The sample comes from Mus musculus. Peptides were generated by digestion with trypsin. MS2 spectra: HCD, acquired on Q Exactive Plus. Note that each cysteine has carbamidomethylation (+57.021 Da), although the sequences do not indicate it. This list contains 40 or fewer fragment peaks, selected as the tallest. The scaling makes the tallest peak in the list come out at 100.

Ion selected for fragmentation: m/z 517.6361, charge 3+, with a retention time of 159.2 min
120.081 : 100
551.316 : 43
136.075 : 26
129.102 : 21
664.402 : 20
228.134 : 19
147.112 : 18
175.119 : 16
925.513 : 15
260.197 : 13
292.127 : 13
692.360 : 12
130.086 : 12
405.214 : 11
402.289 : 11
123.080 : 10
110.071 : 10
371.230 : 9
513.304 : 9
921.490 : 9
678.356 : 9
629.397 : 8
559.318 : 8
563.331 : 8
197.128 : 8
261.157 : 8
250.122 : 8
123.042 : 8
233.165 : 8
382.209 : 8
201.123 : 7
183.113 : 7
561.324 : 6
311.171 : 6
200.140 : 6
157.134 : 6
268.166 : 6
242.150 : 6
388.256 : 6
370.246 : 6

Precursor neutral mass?
1549.886 Da, from (m/z − 1.00728) × 3.

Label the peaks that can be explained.
* 120.081 = immonium F
* 129.102 = y1-H2O
* 130.086 = y1-NH3
* 136.075 = immonium Y
* 147.112 = y1
* 200.140 = a2
* 228.134 = b2
* 233.165 = internal FL-CO
* 242.150 = internal QL
* 260.197 = y2
* 261.157 = internal FL
* 292.127 = internal YQ
* 370.246 = y3-H2O
* 371.230 = y3-NH3
* 388.256 = y3
* 405.214 = internal LYQ
* 513.304 = b5
* 551.316 = y4
* 664.402 = y5
* 925.513 = y8

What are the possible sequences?
LNLTALGGFLYQLK [near certain, 99%]